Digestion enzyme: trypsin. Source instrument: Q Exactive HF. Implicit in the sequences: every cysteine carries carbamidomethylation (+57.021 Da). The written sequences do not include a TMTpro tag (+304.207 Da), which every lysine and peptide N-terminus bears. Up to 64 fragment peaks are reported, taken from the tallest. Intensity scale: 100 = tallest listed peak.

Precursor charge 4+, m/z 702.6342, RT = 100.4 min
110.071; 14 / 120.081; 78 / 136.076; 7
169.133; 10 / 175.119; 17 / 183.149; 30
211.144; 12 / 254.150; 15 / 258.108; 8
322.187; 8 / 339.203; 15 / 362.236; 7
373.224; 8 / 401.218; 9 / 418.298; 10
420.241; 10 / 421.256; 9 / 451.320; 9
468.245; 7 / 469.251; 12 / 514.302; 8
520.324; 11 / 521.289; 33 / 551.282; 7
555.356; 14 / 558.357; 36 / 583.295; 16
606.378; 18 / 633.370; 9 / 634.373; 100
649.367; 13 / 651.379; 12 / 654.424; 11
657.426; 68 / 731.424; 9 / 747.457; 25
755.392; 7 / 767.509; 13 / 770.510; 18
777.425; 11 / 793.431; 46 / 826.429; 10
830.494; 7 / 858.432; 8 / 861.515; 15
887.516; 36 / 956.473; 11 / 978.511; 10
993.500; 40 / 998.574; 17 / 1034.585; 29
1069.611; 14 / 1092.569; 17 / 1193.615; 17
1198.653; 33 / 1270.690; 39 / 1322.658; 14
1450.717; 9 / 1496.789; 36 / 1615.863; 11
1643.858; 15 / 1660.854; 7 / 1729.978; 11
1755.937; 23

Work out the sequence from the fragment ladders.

Neutral precursor mass: 2806.508 Da, from m/z 702.6342 at charge 4+.

The y-ion series, read from the C-terminus, with a start of 19.018 (water plus a proton):
y1 175.119: +156.101 = R
y2 322.187: +147.068 = F
y3 421.256: +99.069 = V
y4 520.324: +99.068 = V
y5 649.367: +129.043 = E
y6 777.425: +128.058 = Q
y8 993.500: +216.075 = perhaps D + T, or E + S (order unknown)
y9 1092.569: +99.069 = V
y10 1193.615: +101.046 = T
y11 1322.658: +129.043 = E
y12 1450.717: +128.059 = Q
y14 1660.854: +210.137 = perhaps L/I + P (order unknown)
Last y -> MH+ (whole peptide): 1146.66 = an unread stretch

The b ladder begins at 1.007 (a proton) and is read from the N-terminus:
b1 420.241: +419.234 = D with the terminal +304.21
b2 521.289: +101.048 = T
b3 634.373: +113.084 = L/I
b4 731.424: +97.051 = P
b5 830.494: +99.070 = V
b6 887.516: +57.022 = G
b7 1034.585: +147.069 = F

b 1034.585 plus y 1660.854 differs from the neutral mass plus two protons by 113.08 = L/I

So far the sequence reads DTLPVGFL(210.137 Da)QETV(216.075 Da)QEVVFR, with masses in place of the unread parts. Each L may be isoleucine.

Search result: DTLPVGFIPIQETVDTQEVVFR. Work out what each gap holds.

210.137 Da is PI, whose residues add up to 210.137.
216.075 Da is DT, whose residues add up to 216.075.
The peptide's calculated mass is 2806.508 Da.

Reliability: 0.99
Ion assignments:
immonium F	120.081
y1+	175.119
internal LP-CO	183.149
internal LP	211.144
internal PVG	254.150
internal QE	258.108
y2+	322.187
internal PIQ	339.203
internal PVGF	401.218
b1+	420.241
y3+	421.256
internal PIQE	468.245
internal PVGFI	514.302
y4+	520.324
b2+	521.289
a3+	606.378
b3+	634.373
y5+	649.367
b4+	731.424
y6+	777.425
b5+	830.494
b6+	887.516
y8+	993.500
b7+	1034.585
y9+	1092.569
y10+	1193.615
y11+	1322.658
y12+	1450.717
y14+	1660.854
y15-H2O+	1755.937